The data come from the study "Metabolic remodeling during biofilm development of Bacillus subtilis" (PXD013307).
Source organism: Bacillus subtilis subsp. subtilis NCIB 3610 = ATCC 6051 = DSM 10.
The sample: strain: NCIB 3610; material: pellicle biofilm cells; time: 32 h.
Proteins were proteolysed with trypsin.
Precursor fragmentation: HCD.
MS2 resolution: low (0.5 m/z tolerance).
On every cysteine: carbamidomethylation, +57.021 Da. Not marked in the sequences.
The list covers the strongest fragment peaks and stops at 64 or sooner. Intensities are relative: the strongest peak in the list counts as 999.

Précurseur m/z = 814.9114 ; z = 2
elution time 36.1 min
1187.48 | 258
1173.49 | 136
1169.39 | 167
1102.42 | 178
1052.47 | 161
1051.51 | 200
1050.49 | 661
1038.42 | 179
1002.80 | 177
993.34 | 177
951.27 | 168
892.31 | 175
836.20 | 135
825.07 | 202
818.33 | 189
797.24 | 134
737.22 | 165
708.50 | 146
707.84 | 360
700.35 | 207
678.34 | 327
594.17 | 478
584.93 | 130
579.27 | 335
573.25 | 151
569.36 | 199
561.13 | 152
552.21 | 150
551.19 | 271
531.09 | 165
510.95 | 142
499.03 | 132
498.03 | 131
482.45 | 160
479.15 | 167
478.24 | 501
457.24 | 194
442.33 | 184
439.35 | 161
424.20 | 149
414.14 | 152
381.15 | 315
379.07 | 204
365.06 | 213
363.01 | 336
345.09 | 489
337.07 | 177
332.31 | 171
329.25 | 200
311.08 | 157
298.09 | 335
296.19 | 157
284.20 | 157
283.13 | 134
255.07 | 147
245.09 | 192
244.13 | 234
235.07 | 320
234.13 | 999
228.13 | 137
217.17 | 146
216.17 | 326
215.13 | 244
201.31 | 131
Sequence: TIGGLHGTVDSIDESK
Reliability: very strong, 99%
Other possibilities: none in contention
Molecular formula: C68H113N19O27; Calculated mass: 1627.8053 Da; Precursor mass error: +1.8 ppm; Intensity explained: 47%; Precursor neutral mass: 1627.808 Da; Cleavage: one end was not made by the enzyme
Fragment assignments: y2 at 234.13, y10 at 1050.49, y4 at 478.24, y11^2 at 594.17, y14^2 at 707.84, y3 at 363.01, b6 at 579.27, y6 at 678.34, y2-H2O at 216.17, y11 at 1187.48, b2 at 215.13, a3 at 244.13, y10+i at 1051.51, b4 at 329.25, b5 at 442.33, b11 at 1038.42, y9 at 993.34, y8 at 892.31, y4+i at 479.15, b4-H2O at 311.08, y5-H2O at 573.25, b5-H2O at 424.20